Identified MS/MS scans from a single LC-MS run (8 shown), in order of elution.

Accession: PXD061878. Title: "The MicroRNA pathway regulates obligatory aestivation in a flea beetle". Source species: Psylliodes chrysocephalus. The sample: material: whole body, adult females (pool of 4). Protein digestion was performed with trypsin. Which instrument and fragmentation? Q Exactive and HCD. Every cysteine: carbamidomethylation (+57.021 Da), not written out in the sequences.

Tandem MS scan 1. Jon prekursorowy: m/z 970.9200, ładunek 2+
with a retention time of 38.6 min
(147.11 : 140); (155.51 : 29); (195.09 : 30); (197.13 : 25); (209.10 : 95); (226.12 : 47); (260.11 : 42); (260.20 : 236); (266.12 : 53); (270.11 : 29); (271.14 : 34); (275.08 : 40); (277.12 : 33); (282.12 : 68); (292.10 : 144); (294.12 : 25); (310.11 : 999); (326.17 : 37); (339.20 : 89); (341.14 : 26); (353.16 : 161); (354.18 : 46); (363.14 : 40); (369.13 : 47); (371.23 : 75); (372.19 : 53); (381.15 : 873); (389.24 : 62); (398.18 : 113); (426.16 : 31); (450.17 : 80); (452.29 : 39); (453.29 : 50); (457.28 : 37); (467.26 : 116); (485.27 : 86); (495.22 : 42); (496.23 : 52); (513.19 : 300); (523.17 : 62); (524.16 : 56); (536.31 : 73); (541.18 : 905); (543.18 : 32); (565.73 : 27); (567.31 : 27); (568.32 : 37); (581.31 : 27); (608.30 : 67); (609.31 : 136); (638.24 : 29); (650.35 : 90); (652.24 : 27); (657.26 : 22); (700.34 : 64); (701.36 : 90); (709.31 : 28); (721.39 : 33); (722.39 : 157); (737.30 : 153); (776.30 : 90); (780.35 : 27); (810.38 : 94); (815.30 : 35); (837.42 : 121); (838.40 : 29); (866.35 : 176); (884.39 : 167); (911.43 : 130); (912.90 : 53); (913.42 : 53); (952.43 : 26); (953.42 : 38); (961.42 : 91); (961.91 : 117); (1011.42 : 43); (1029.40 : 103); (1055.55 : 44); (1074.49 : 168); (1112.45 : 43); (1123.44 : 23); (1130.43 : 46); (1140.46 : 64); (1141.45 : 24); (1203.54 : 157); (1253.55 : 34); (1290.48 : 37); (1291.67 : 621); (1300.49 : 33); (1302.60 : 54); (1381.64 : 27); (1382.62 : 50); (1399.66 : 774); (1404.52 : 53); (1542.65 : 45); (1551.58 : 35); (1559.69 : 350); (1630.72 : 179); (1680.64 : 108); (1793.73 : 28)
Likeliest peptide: DGHACPVEYTCNFEIK selected as M+1 (very high, 99%)
Mods: only the fixed ones
Peaks accounted for:
147.11: y1
260.20: y2
389.24: y3
536.31: y4
650.35: y5
810.38: y6
911.43: y7
1074.49: y8
1203.54: y9
1302.60: y10
1399.66: y11
1559.69: y12
780.35: y12++
1630.72: y13
884.39: y14++
912.90: y15++
310.11: b3
381.15: b4
541.18: b5
638.24: b6
737.30: b7
866.35: b8
1029.40: b9
565.73: b10++
1290.48: b11
776.30: b13++
1680.64: b14
1793.73: b15
371.23: y3-H2O
1381.64: y11-H2O
1542.65: y12-NH3
292.10: b3-H2O
363.14: b4-H2O
523.17: b5-H2O
1112.45: b10-H2O
282.12: a3
353.16: a4
513.19: a5
709.31: a7
961.42: precursor-H2O++
961.91: precursor-NH3++
195.09: int. GH
197.13: int. PV
209.10: int. HA
266.12: int. GHA
275.08: int. CN
277.12: int. FE
326.17: int. PVE
369.13: int. HAC
426.16: int. GHAC

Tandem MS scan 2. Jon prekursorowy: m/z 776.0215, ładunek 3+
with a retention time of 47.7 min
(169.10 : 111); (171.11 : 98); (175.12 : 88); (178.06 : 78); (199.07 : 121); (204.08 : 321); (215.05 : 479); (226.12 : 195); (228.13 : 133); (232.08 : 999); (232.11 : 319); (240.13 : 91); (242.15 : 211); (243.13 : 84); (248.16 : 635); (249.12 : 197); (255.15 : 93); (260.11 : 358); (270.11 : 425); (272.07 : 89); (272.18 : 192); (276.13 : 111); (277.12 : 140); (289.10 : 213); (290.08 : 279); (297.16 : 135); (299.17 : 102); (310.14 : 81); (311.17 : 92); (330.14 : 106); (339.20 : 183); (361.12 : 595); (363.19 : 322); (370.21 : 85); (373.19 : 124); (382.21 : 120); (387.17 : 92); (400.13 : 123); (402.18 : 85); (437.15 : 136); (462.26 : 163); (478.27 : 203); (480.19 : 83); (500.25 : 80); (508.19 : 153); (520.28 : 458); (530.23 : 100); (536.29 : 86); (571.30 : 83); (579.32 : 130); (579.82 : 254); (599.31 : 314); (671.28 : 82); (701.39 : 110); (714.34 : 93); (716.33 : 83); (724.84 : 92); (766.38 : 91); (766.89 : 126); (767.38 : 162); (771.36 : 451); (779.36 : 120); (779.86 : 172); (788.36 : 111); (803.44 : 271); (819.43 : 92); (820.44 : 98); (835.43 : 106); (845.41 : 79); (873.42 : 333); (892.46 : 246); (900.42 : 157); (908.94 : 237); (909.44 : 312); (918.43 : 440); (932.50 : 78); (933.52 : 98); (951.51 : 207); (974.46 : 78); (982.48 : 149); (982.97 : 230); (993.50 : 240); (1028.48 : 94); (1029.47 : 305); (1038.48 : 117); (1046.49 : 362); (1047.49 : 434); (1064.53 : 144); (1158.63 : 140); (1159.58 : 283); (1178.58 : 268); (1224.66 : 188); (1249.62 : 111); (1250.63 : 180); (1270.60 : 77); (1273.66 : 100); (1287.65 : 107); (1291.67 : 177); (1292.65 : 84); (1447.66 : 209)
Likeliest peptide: ACEFAGLQCQIQFGDHVDTK selected as M+2 (very high, 99%)
Mods: only the fixed ones
Peaks accounted for:
248.16: y2
363.19: y3
462.26: y4
599.31: y5
714.34: y6
771.36: y7
918.43: y8
1046.49: y9
1159.58: y10
1447.66: y12
873.42: y15++
908.94: y16++
982.48: y17++
232.08: b2
361.12: b3
508.19: b4
900.42: y8-H2O
1028.48: y9-H2O
1029.47: y9-NH3
1270.60: y11-NH3
779.36: y13-H2O++
779.86: y13-NH3++
1038.48: y18-NH3++
204.08: a2
480.19: a4
242.15: int. AGL
276.13: int. FAG
299.17: int. GLQ
370.21: int. QIQ
402.18: int. LQC
437.15: int. CEF
909.44: y16++ M+1
982.97: y17++ M+1
1047.49: y9 M+1

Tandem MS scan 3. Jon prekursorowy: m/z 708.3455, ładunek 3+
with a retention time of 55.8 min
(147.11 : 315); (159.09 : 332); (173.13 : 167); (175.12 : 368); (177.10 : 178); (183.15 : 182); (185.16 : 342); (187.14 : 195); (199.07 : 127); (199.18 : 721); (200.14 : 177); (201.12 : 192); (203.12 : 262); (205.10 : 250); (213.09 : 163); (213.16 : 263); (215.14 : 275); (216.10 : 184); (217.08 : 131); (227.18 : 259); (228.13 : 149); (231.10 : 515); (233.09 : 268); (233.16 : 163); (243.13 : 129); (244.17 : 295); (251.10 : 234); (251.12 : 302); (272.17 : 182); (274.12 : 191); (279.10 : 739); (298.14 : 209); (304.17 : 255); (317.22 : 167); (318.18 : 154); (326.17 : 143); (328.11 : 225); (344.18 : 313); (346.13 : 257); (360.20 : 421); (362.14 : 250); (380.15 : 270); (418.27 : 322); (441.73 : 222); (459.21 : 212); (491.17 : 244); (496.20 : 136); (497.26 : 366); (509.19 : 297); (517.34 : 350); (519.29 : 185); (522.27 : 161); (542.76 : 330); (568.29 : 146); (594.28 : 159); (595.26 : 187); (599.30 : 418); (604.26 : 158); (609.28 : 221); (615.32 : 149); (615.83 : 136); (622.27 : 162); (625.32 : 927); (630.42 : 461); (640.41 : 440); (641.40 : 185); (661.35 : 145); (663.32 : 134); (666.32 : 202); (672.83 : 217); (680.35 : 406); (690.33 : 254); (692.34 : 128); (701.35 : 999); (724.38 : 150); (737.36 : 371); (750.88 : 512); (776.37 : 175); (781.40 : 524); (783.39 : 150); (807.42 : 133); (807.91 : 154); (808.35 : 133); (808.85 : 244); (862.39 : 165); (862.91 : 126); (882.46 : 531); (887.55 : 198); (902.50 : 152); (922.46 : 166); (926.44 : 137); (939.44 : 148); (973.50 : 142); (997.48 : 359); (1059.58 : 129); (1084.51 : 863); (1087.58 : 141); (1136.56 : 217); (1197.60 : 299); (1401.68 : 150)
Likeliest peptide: YDTELVGFLSDTGVGAHGQR selected as M+1 (very high, 99%)
Mods: none
Peaks accounted for:
175.12: y1
360.20: y3
497.26: y4
568.29: y5
625.32: y6
724.38: y7
781.40: y8
882.46: y9
441.73: y9++
997.48: y10
1084.51: y11
542.76: y11++
1197.60: y12
599.30: y12++
672.83: y13++
1401.68: y14
701.35: y14++
750.88: y15++
807.42: y16++
922.46: y18++
279.10: b2
380.15: b3
509.19: b4
622.27: b5
692.34: y14-H2O++
362.14: b3-H2O
491.17: b4-H2O
604.26: b5-H2O
251.10: a2
594.28: a5
173.13: int. LS-CO
177.10: int. GF-CO
185.16: int. LV-CO
199.07: int. DT-H2O
201.12: int. LS
205.10: int. GF
213.09: int. TE-H2O
213.16: int. LV
215.14: int. EL-CO
217.08: int. DT
228.13: int. VGA
231.10: int. TE
243.13: int. EL
304.17: int. VGF
318.18: int. GFL
326.17: int. TEL-H2O
328.11: int. DTE-H2O
344.18: int. TEL
346.13: int. DTE
459.21: int. DTEL

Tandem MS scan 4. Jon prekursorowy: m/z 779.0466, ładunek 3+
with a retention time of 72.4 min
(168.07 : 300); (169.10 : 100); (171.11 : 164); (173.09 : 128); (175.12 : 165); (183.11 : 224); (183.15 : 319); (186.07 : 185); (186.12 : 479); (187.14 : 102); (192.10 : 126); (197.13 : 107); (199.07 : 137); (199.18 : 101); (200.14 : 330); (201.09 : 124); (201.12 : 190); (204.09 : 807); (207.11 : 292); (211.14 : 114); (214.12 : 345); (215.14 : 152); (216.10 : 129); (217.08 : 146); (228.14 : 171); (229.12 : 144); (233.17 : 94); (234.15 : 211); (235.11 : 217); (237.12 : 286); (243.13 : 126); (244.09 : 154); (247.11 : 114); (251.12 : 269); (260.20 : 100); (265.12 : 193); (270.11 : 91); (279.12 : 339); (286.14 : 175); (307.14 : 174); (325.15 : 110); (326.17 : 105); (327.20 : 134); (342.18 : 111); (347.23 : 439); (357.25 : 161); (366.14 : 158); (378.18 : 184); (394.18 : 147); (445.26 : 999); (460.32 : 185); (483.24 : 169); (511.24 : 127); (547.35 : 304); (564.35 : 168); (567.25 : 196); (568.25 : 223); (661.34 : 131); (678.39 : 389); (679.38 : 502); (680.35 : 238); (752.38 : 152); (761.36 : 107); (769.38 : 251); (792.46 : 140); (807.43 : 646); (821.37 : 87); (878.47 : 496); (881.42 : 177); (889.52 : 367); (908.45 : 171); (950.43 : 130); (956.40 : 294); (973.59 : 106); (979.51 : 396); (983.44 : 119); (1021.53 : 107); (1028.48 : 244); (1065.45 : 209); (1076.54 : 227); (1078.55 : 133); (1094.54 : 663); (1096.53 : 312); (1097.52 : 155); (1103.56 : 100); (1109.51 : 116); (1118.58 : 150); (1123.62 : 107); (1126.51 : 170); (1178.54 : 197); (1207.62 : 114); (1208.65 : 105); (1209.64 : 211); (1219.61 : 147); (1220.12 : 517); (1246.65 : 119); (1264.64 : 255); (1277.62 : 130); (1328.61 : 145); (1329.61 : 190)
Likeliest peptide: YTFTAENELGIDTAEMSLTVK selected as M+2 (very high, 99%)
Mods: none
Peaks accounted for:
347.23: y3
460.32: y4
547.35: y5
678.39: y6
807.43: y7
878.47: y8
979.51: y9
1094.54: y10
1207.62: y11
1264.64: y12
265.12: b2
956.40: b8
1126.51: b10
1076.54: y10-H2O
1246.65: y12-H2O
247.11: b2-H2O
394.18: b3-H2O
237.12: a2
286.14: int. GID

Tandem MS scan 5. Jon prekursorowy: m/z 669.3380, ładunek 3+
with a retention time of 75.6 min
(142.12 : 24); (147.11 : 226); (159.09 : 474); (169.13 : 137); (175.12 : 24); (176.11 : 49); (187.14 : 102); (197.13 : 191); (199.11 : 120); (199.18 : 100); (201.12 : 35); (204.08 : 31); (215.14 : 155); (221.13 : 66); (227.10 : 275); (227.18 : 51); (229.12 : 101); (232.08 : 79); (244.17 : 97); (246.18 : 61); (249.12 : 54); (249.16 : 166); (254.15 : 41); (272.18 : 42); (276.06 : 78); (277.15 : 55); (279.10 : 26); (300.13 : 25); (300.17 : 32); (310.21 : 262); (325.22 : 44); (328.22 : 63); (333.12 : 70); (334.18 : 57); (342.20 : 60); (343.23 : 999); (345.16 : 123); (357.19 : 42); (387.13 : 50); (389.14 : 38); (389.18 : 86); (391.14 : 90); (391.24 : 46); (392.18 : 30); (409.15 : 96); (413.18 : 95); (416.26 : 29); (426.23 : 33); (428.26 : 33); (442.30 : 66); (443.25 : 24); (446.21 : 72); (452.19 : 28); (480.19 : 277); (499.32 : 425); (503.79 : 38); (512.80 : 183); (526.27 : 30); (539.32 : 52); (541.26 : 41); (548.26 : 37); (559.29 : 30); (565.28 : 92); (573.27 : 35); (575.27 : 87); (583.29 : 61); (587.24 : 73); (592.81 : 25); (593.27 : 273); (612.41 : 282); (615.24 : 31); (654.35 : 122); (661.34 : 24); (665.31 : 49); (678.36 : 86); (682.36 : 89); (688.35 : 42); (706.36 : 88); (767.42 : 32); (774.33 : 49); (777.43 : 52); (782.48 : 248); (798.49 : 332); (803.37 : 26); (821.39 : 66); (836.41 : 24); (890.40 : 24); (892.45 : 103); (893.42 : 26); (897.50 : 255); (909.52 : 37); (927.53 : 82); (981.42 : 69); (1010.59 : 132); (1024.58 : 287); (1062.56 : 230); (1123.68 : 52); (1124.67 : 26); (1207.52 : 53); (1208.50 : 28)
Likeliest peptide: FTCAILDCPEWLGVPVK selected as M+1 (very high, 99%)
Mods: only the fixed ones
Peaks accounted for:
147.11: y1
246.18: y2
343.23: y3
442.30: y4
499.32: y5
612.41: y6
798.49: y7
927.53: y8
1024.58: y9
512.80: y9++
592.81: y10++
249.12: b2
409.15: b3
480.19: b4
593.27: b5
706.36: b6
821.39: b7
981.42: b8
1207.52: b10
325.22: y3-H2O
391.24: y7-NH3++
909.52: y8-H2O
503.79: y9-H2O++
391.14: b3-H2O
575.27: b5-H2O
688.35: b6-H2O
803.37: b7-H2O
221.13: a2
452.19: a4
565.28: a5
169.13: int. VP-CO
197.13: int. VP
199.11: int. PE-CO
199.18: int. IL-CO
201.12: int. LD-CO
204.08: int. CA-CO
227.10: int. PE
227.18: int. IL
229.12: int. LD
232.08: int. CA
254.15: int. GVP
272.18: int. WL-CO
276.06: int. DC
300.17: int. WL
333.12: int. TCA
342.20: int. ILD
345.16: int. CAI
357.19: int. WLG
387.13: int. CPE
413.18: int. PEW
446.21: int. TCAI
526.27: int. PEWL
583.29: int. PEWLG
682.36: int. PEWLGV
159.09: immonium W

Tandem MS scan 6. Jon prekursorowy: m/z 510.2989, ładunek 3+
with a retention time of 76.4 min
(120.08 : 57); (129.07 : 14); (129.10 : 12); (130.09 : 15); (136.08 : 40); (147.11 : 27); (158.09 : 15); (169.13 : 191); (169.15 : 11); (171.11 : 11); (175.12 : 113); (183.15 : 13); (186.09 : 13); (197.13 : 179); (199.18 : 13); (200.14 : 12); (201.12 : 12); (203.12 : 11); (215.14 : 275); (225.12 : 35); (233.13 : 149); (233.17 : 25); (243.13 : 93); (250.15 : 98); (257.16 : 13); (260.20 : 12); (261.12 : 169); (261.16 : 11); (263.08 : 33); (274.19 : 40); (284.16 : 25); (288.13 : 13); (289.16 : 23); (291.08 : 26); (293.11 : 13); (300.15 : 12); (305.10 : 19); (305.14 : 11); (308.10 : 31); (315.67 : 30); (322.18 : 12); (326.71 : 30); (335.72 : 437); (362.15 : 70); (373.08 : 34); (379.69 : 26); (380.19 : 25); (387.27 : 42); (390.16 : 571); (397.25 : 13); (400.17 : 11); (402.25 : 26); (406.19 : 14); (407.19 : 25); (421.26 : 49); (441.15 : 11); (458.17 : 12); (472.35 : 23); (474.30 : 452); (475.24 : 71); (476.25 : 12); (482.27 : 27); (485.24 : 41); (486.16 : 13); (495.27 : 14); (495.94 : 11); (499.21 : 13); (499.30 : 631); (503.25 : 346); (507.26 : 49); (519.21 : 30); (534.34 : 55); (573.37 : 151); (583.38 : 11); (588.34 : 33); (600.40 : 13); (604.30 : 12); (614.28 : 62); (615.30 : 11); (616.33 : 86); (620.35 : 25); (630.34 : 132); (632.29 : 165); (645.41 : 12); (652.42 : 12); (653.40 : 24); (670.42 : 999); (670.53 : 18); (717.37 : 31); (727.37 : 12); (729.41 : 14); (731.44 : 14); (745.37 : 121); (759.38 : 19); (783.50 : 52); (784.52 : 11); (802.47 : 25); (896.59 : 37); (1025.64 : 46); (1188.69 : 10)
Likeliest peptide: EIPYEIIPVSLVR selected as M+1 (very high, 99%)
Mods: none
Peaks accounted for:
175.12: y1
274.19: y2
387.27: y3
474.30: y4
573.37: y5
670.42: y6
335.72: y6++
783.50: y7
896.59: y8
1025.64: y9
1188.69: y10
243.13: b2
503.25: b4
632.29: b5
745.37: b6
158.09: y1-NH3
257.16: y2-NH3
652.42: y6-H2O
653.40: y6-NH3
326.71: y6-H2O++
225.12: b2-H2O
322.18: b3-H2O
485.24: b4-H2O
614.28: b5-H2O
727.37: b6-H2O
215.14: a2
604.30: a5
169.13: int. PV-CO
197.13: int. PV
201.12: int. SL
233.13: int. PY-CO
261.12: int. PY
284.16: int. PVS
293.11: int. YE
390.16: int. PYE
397.25: int. IPVS
406.19: int. YEI
616.33: int. PYEII
136.08: immonium Y

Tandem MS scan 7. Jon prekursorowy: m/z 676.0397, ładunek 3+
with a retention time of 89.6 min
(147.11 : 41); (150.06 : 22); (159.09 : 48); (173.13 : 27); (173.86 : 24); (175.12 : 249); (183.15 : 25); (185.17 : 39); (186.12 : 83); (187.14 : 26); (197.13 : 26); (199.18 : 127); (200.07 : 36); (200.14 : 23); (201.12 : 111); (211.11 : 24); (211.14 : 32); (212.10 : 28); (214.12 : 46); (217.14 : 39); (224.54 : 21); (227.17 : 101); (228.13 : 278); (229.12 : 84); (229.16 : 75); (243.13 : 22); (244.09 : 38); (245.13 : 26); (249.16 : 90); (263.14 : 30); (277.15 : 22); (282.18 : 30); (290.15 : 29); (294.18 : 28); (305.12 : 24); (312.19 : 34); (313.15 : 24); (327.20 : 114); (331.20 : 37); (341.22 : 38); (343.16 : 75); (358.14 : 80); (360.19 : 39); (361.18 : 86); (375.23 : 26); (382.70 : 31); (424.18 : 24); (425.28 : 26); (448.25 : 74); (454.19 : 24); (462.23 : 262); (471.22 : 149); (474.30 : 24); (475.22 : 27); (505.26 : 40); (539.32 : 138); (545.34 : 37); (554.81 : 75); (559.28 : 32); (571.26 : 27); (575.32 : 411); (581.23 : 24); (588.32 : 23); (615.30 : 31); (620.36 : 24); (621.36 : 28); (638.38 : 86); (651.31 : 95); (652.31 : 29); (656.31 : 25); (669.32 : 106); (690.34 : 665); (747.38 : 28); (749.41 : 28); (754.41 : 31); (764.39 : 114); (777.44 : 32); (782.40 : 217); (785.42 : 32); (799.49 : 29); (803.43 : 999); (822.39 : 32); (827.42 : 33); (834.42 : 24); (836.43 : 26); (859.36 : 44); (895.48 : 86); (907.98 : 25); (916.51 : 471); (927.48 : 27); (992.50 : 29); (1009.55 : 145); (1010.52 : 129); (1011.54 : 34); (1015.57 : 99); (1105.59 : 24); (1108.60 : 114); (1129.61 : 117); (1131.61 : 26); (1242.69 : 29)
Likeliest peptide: INDQPTIINVIIDLTADR selected as M+2 (very high, 99%)
Mods: none
Peaks accounted for:
175.12: y1
290.15: y2
361.18: y3
462.23: y4
575.32: y5
690.34: y6
803.43: y7
916.51: y8
1015.57: y9
1129.61: y10
1242.69: y11
777.44: y14++
228.13: b2
343.16: b3
471.22: b4
669.32: b6
782.40: b7
895.48: b8
1009.55: b9
1108.60: b10
785.42: y7-H2O
211.11: b2-NH3
454.19: b4-NH3
651.31: b6-H2O
764.39: b7-H2O
992.50: b9-NH3
200.14: a2
754.41: a7
186.12: int. NV-CO
199.18: int. II-CO
201.12: int. ID-CO
214.12: int. NV
227.17: int. II
229.12: int. ID
244.09: int. DQ
312.19: int. PTI
327.20: int. INV
341.22: int. IIN
358.14: int. NDQ
539.32: int. PTIIN
638.38: int. PTIINV

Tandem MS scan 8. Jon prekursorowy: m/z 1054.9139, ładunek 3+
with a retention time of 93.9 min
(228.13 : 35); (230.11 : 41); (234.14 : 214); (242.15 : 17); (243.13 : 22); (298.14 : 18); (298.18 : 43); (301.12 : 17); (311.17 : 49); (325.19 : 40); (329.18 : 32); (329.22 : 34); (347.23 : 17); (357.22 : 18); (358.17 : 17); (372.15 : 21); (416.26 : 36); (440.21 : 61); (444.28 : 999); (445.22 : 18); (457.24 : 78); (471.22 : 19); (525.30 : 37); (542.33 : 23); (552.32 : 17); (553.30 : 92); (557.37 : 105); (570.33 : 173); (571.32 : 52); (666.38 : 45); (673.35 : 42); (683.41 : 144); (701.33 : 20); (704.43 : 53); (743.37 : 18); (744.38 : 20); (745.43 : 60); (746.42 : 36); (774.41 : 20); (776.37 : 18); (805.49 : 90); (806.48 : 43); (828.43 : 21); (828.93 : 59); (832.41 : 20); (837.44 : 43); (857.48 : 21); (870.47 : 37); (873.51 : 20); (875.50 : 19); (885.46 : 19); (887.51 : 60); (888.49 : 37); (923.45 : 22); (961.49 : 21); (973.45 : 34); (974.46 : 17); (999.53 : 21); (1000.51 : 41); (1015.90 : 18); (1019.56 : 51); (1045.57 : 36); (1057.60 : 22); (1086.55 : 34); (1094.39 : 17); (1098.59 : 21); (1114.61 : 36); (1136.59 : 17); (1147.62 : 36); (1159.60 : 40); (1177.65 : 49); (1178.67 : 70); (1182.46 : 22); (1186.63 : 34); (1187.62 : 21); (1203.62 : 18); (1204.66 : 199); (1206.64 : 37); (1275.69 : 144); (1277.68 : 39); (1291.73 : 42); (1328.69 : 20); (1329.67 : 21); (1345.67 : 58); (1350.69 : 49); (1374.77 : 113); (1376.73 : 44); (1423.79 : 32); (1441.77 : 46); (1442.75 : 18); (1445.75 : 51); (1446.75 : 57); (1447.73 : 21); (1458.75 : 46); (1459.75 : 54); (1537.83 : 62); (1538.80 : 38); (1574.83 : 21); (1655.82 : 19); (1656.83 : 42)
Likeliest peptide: ISGVNVIGFGTNWLQSIVAGQDVTFIPISK selected as M+2 (very high, 99%)
Mods: none
Peaks accounted for:
234.14: y2
347.23: y3
444.28: y4
557.37: y5
704.43: y6
805.49: y7
1019.56: y9
1147.62: y10
1204.66: y11
1275.69: y12
1374.77: y13
357.22: b4
570.33: b6
683.41: b7
887.51: b9
1045.57: b11
1159.60: b12
1345.67: b13
1458.75: b14
329.22: y3-H2O
1186.63: y11-H2O
1187.62: y11-NH3
552.32: b6-H2O
553.30: b6-NH3
666.38: b7-NH3
870.47: b9-NH3
1441.77: b14-NH3
1656.83: b16-NH3
542.33: a6
228.13: int. VAG
242.15: int. LQ
298.18: int. PIS
301.12: int. GQD
311.17: int. LQS-H2O
329.18: int. LQS
358.17: int. SGVN
372.15: int. AGQD
1459.75: b14 M+1